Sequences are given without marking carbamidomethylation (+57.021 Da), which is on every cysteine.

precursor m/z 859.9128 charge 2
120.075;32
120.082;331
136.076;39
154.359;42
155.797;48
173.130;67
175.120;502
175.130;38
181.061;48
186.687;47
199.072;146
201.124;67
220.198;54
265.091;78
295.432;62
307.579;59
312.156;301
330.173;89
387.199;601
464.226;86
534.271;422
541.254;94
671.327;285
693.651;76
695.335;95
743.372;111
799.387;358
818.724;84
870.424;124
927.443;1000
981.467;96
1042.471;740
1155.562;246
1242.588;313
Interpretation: ESLFSLDGAGAHFPDR [confident, 99%]
Modifications: none; Calculated monoisotopic mass: 1717.8060 Da; Mass error: +2.9 ppm; Matched intensity: 84%; Bonds covered: 11 of 15; Protein match: Thioredoxin domain-containing protein 15 (TXNDC15, Q96J42); Position in protein: 128-143; Protein's organism: Homo sapiens; Neutral mass: 1717.811 Da; Residues whose order the peaks leave open: E1-L3, G10-A11, P14-D15
Marked peaks:
ion	m/z
imm. F	120.08
int SL-CO	173.13
y(1)+	175.12
b(2)-H2O+	199.07
int SL	201.12
b(3)-H2O+	312.16
y(3)+	387.20
y(9)++	464.23
y(4)+	534.27
y(5)+	671.33
y(13)++	695.34
y(7)+	799.39
y(8)+	870.42
y(9)+	927.44
y(10)+	1042.47
y(11)+	1155.56
y(12)+	1242.59

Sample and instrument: Sampled organism(s): Homo sapiens. Cleavage enzyme: trypsin. Fragmentation mode: HCD.